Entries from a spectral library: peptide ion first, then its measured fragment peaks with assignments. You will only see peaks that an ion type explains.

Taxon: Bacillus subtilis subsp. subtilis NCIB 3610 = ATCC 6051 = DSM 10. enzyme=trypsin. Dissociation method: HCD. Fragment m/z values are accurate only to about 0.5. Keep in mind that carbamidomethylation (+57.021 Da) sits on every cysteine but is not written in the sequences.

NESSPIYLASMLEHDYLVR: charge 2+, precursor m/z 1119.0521
244.13 | 628 b2
274.17 | 96 y2
313.10 | 235 b3-H2O
331.07 | 115 b3
400.13 | 301 b4-H2O
418.13 | 107 b4
497.03 | 116 b5-H2O
515.09 | 83 b5
550.24 | 420 y4
610.28 | 71 b6-H2O
628.20 | 133 b6
629.23 | 63 b6 iso1
665.20 | 140 y5
791.19 | 74 b7
802.31 | 365 y6
803.37 | 203 y6 iso1
805.62 | 301 y13++
910.92 | 1000 y15++
931.40 | 253 y7
954.07 | 123 y16++
1044.46 | 378 y8
1045.46 | 233 y8 iso1
1110.82 | 343 p-NH3++
1175.49 | 239 y9 or b11-H2O
1176.48 | 282 b11-NH3
Reliability: 99%